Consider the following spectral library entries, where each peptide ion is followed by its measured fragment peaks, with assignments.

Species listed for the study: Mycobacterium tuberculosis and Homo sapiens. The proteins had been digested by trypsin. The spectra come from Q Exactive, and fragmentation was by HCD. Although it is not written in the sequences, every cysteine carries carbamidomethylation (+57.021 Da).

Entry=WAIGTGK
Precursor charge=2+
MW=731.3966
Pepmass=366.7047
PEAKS
170.060 100%
159.091 76% imm. W
132.080 36%
362.202 32% y4
204.134 32% y2
129.102 31% y1-H2O
130.065 27%
546.323 19% y6
158.096 17%
213.102 16%
305.181 15% y3
147.112 15% y1
475.287 14% y5
230.128 13% a2
241.096 13%
130.086 13% y1-NH3
175.119 13%
344.192 12% y4-H2O
157.133 10%
186.123 10% y2-H2O
504.296 7%
326.183 7%
185.128 6%
185.107 6%
621.338 6%
258.123 6% b2
309.156 6%
120.081 5%
520.291 5%
160.075 5%
199.180 5%
198.127 5%
242.149 4% int(AIG)
159.076 4%
136.075 4%
187.087 4%
183.113 4%
142.065 4%
617.378 4%
503.293 4%
144.080 3%
171.091 3%
197.128 3%
115.054 3%
198.087 3%
187.107 3% y2-NH3
171.113 3%
283.139 3%
117.057 3%
187.143 3%
457.277 3% y5-H2O
287.173 3% y3-H2O
131.081 2%
358.189 2% p-NH3²⁺
376.237 2%
327.165 2%
142.122 2%
485.273 2%
118.065 2%
229.100 2%
487.268 2%
528.317 2% y6-H2O
499.213 2%
115.087 2%
Match confidence: near certain, 99%

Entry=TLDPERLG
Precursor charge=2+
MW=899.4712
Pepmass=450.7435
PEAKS
187.144 100% a2
571.319 96% y5
143.118 18%
136.076 18%
686.346 17% y6
244.165 15%
101.071 14%
215.139 13% b2
129.102 12%
345.224 9% y3
383.203 8% int(PER)
286.163 8% y5²⁺
175.119 7%
366.177 7%
728.373 7%
120.081 7%
209.128 6%
615.288 6%
142.123 6%
474.267 5% y4
573.339 5%
147.113 5%
143.081 5%
171.113 5% y2-H2O
199.144 4%
249.159 4%
130.086 4%
173.128 4%
201.123 4% int(LD-CO)
554.293 3% y5-NH3
672.417 3%
153.066 3%
227.102 3% int(PE)
328.198 3% y3-NH3
229.118 3% int(LD)
112.087 3% imm. R-NH3
185.165 3%
199.107 3% int(PE-CO)
110.071 3%
459.254 3%
213.160 3%
355.203 3%
169.133 3%
226.155 3%
330.165 3% b3
227.138 3%
183.113 3%
158.092 2%
786.482 2%
338.182 2%
171.149 2%
484.252 2%
481.204 2%
185.128 2%
278.114 2%
185.092 2%
197.128 2% b2-H2O
269.124 2%
479.262 2%
115.087 2%
669.321 2% y6-NH3
250.118 2%
391.196 2%
321.156 2%
Match confidence: very likely, 95%

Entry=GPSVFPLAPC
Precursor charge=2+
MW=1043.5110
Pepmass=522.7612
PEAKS
276.100 100% y2
179.048 42% y1
143.117 13%
873.421 8%
347.137 8% y3
224.102 8% b3-H2O
211.143 7% int(PL)
282.180 7% int(PLA)
183.149 7% int(PL-CO)
141.102 6% int(AP-CO)
169.097 6% int(AP)
295.175 5%
155.081 5% b2
133.043 5% imm. C(cam)
323.171 4% b4-H2O
242.113 4% b3
329.127 4% y3-H2O
776.368 4%
127.086 4% a2
167.081 4% int(PS-H2O)
162.022 4%
833.392 4%
120.081 3% imm. F
313.186 3%
489.240 3%
245.127 3% int(FP)
604.341 3%
266.149 3% int(PSV-H2O)
470.237 3% b5-H2O
371.170 3%
175.118 3%
705.329 3%
762.351 3%
339.202 3%
136.075 3%
394.206 3%
429.248 3% int(FPLA)
602.326 3%
458.273 2%
185.091 2% int(PS)
358.210 2% int(FPL)
147.112 2%
432.219 2%
460.255 2%
505.274 2%
115.087 2%
483.295 2%
373.185 2%
401.253 2%
284.160 2% int(PSV)
557.270 2% y5
259.142 2%
442.244 2%
342.202 2%
930.446 2%
594.359 2%
741.426 2%
465.727 2%
545.300 2%
217.133 2% int(FP-CO)
255.108 2%
278.097 2%
443.211 2%
195.076 2%
Match confidence: near certain, 99%